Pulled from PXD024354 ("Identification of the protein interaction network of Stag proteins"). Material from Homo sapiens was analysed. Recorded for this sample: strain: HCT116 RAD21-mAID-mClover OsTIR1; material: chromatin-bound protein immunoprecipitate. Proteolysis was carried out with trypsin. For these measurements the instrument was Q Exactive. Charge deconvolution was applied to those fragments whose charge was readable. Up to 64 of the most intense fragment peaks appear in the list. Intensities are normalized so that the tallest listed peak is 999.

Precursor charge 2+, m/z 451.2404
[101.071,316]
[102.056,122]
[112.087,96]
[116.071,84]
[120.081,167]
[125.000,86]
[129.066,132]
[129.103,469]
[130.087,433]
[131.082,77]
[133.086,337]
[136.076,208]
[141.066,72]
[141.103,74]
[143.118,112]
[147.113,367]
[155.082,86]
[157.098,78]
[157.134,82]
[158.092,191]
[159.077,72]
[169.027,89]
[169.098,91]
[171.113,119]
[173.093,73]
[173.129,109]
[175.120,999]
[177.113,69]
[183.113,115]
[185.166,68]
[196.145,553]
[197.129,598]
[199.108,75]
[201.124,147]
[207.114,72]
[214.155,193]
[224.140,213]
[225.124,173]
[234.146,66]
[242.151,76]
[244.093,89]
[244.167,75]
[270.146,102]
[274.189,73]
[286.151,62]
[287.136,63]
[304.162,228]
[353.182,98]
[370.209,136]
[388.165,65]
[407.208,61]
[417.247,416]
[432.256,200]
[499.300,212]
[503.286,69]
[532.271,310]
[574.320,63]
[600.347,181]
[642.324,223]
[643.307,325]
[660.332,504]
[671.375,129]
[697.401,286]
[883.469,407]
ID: QLQDIER
Est. probability: 0.99
Elemental formula: C37H64N12O14 | Calculated mass: 900.4665 Da | Explained intensity: 40% | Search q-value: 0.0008 | Source protein: MICAL-like protein 2 (MICALL2, Q8IY33) | Measured neutral mass: 900.466 Da | Order taken from the database: Q1-L2
Annotation: y1 175.12, y2 304.16, y3 417.25, y4 532.27, y5 660.33, b2 242.15, b3 370.21, y1-NH3 158.09, y2-H2O 286.15, y2-NH3 287.14, y5-H2O 642.32, y5-NH3 643.31, b2-H2O 224.14, b2-NH3 225.12, b3-NH3 353.18, a1 101.07, a2 214.16, immonium E 102.06, immonium R-NH3 112.09